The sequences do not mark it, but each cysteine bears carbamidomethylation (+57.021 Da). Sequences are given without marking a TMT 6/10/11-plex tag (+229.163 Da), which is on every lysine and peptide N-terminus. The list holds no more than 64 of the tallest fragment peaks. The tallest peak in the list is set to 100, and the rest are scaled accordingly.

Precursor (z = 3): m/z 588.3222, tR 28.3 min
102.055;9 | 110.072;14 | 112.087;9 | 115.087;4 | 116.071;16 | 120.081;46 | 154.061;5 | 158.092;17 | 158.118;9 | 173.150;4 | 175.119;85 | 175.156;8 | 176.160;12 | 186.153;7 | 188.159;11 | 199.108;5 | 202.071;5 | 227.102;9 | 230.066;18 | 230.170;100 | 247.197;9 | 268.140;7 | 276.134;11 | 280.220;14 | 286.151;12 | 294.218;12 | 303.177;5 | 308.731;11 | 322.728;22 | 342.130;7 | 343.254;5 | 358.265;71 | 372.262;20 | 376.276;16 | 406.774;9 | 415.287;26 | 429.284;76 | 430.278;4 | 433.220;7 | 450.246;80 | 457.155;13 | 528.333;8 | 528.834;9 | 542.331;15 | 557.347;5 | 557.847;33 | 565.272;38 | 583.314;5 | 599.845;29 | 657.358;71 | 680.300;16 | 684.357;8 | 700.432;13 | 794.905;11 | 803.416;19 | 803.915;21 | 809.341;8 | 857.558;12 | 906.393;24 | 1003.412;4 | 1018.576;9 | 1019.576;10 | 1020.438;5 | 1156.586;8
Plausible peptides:
  KGVNPEDDFQR (0.99)
Mods: only the fixed ones | Molecular formula: C71[13C]8H125N19[15N]2O24 | Monoisotopic mass: 1761.9415 Da | Precursor error: +1.8 ppm | Intensity explained: 63% | Cleavages seen: 10 of 10 | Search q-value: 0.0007 | Protein match: Probable rRNA-processing protein EBP2 (Ebna1bp2, Q9D903) | Location: 94-104 | Taxon: Mus musculus | Neutral mass: 1761.945 Da | Stretches of unproven order: none
Annotated peaks: 175.12 (y(1)); 303.18 (y(2)); 450.25 (y(3)); 565.27 (y(4)); 680.30 (y(5)); 809.34 (y(6)); 906.39 (y(7)); 1020.44 (y(8)); 294.22 (b(1)++); 322.73 (b(2)++); 372.26 (b(3)++); 857.56 (b(4)); 429.28 (b(4)++); 542.33 (b(6)++); 599.85 (b(7)++); 657.36 (b(8)++); 158.09 (y(1)-NH3); 286.15 (y(2)-NH3); 433.22 (y(3)-NH3); 1003.41 (y(8)-NH3); 199.11 (internal PE-CO); 227.10 (internal PE); 276.13 (internal FQ); 342.13 (internal PED); 457.16 (internal PEDD); 102.06 (immonium E); 112.09 (immonium R-NH3); 120.08 (immonium F); 230.17 (tag ion)

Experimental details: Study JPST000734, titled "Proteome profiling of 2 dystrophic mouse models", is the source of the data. Source species: Mus musculus. Sample conditions: strain: C57BL/6 background; material: tibialis anterior muscle; health: mixed: healthy and Duchenne muscular dystrophy models; multiplexed genotypes: wild type, mdx, mdx52 (3 mice each); fraction: IEF fraction 56. Peptides were generated by digestion with trypsin. Instrument = Q Exactive; fragmentation = HCD.